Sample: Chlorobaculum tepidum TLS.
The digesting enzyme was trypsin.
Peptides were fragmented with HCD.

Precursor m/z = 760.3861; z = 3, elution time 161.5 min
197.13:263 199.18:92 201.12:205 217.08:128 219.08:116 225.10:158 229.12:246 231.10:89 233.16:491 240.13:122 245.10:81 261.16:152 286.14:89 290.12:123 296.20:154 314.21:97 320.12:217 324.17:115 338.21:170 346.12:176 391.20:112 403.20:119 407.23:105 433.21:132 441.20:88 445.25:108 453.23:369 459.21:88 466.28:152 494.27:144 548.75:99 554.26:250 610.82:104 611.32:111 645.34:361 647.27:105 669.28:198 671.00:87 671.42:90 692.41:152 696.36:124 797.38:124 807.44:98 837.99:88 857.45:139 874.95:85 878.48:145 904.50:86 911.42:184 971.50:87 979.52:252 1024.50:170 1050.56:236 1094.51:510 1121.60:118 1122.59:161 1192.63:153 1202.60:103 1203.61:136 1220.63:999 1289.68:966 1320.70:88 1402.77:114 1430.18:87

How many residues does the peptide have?
Residues: 21.

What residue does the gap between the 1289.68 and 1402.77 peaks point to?
A residue mass of 113.08, that of leucine or isoleucine (L/I), matches the observed gap of 113.09.

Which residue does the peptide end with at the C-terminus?
Arginine (R)

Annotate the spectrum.
a2 at 233.16; internal PAA at 240.13; b2 at 261.16; internal FGD at 320.12; internal SEE at 346.12; b4 at 433.21; internal SEEL at 459.21; y12²⁺ at 645.34; y5 at 692.41; y7 at 878.48; y8 at 979.52; y9 at 1050.56; y10 at 1121.60; y10+i at 1122.59; y11 at 1192.63; y12 at 1289.68; y13 at 1402.77

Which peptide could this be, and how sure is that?
LFGDVSEELPAAATADELFKR (good, 90%)

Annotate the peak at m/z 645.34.
The signal at m/z 645.34 corresponds to y12²⁺, namely the last 12 residues (PAAATADELFKR), charge 2+.

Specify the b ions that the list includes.
b2 and b4.

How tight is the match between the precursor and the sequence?
Referenced to the computed m/z of 760.3900, the error is -5.1 ppm.

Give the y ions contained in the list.
y5, y7, y8, y9, y10, y11, y12 and y13.